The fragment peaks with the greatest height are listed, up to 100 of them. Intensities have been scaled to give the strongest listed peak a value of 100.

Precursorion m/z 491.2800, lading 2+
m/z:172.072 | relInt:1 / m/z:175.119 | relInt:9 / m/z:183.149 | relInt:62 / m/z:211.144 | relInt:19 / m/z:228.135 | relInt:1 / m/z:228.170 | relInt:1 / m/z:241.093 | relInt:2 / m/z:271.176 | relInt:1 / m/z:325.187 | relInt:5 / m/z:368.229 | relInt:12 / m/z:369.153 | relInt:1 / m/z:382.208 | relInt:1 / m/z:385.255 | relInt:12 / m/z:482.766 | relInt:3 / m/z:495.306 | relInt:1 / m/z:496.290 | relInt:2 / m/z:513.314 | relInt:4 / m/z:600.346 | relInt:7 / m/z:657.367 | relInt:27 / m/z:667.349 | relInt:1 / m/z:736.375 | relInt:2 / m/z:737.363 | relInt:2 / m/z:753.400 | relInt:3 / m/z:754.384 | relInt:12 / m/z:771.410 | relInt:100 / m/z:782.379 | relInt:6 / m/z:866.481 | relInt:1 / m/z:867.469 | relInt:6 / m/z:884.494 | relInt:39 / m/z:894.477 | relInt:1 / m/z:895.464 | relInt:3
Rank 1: PLNGSQPIR (confidence 99%)
Monoisotopic mass: 980.5403 Da; Intensity explained: 94%; Protein match: Protein FAM221A (FAM221A, A4D161); Location: 115-123; Organism: Homo sapiens; Neutral mass: 980.545 Da; Order not fixed by the main ion series: P7-I8
Ion assignments: int. NG at 172.072, y1 at 175.119, a2 at 183.149, b2 at 211.144, int. LN at 228.135, y2-NH3 at 271.176, b3 at 325.187, y3-NH3 at 368.229, b4 at 382.208, y3 at 385.255, parent-NH3++ at 482.766, y4-H2O at 495.306, y4-NH3 at 496.290, y4 at 513.314, y5 at 600.346, y6 at 657.367, y7-H2O at 753.400, y7-NH3 at 754.384, y7 at 771.410, y8-H2O at 866.481, y8-NH3 at 867.469, y8 at 884.494

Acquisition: Sample species: Homo sapiens. MS2 fragmentation method: HCD.